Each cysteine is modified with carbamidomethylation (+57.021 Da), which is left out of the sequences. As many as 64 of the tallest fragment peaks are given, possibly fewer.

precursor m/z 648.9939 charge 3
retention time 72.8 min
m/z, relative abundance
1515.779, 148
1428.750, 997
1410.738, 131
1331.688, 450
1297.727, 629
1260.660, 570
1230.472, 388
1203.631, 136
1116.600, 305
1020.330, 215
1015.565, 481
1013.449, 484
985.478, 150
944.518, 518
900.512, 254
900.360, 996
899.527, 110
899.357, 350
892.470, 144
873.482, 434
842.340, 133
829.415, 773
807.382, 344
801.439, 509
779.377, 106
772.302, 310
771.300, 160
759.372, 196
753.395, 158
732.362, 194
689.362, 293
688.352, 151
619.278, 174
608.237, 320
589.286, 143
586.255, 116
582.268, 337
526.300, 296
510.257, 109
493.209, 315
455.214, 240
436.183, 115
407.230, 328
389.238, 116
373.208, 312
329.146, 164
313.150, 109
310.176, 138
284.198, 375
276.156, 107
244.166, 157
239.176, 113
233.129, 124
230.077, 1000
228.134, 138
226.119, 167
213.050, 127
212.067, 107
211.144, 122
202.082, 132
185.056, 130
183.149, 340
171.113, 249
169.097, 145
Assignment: DNVTSPAGSTAAALYHLEK
How sure: 99%
Mods: none | Calculated monoisotopic mass: 1943.9589 Da | Matched intensity: 38% | Bond coverage: 15 of 18 | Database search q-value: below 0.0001 | Source protein: Pyrroline-5-carboxylate reductase (g.31216, A0A1B6G2N3) | Observed mass: 1943.960 Da
Assignments:
- y2 +EK, 276.156
- y3 +L, 389.238
- y4 +H, 526.300
- y5 +Y, 689.362
- y7 +AL, 873.482
- y8 +A, 944.518
- y9 +A, 1015.565
- y10 +T, 1116.600
- y11 +S, 1203.631
- y12 +G, 1260.660
- y13 +A, 1331.688
- y14 +P, 1428.750
- y15 +S, 1515.779
- b2 +DN, 230.077
- b3 +V, 329.146
- y14-18, 1410.738
- b2-18, 212.067
- b2-17, 213.050
- a2, 202.082
- int(PAG), 226.119
- int(SPAG), 313.150

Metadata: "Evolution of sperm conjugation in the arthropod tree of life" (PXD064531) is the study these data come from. Experimental condition: organism: Cuerna striata; material: spermatostyles (pooled from several males); extract: SDS-PAGE gel slice, in-gel tryptic digest; fraction: gel slice 3. Protein cleavage by trypsin. Acquisition instrument: Orbitrap Fusion Lumos.